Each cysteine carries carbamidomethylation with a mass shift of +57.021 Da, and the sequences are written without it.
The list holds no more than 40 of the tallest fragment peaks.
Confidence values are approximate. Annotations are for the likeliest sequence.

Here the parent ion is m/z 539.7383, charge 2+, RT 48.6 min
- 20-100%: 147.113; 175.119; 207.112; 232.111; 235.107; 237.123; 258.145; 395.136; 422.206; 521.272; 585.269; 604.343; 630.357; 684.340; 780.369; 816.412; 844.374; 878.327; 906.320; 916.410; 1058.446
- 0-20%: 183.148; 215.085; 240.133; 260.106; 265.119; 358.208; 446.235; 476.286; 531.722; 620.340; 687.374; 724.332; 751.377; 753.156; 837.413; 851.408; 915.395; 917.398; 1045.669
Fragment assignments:
207.112 a_2
585.269 y_4
780.369 y_6-CH4SO
521.272 y_4-CH4SO
684.340 y_5
235.107 b_2
422.206 y_3
844.374 y_6
147.113 y_1
258.145 y_2-NH3
395.136 b_3
915.395 y_7
358.208 y_3-CH4SO
851.408 y_7-CH4SO
620.340 y_5-CH4SO
Proposed sequence: YACVYM[+15.9949]QK
Confidence in the match: secure, 99%
Error: -0.3 ppm
Intensity explained: 44%
Source protein: 5'-nucleotidase (B9G79_01750, A0A1Z3N4G9)
Species: Bdellovibrio bacteriovorus
Measured neutral mass: 1077.462 Da
Residues whose order the peaks leave open: M6-Q7

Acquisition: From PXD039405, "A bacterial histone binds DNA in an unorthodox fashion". The protein sample was treated with trypsin for digestion. Fragment ions were generated by HCD.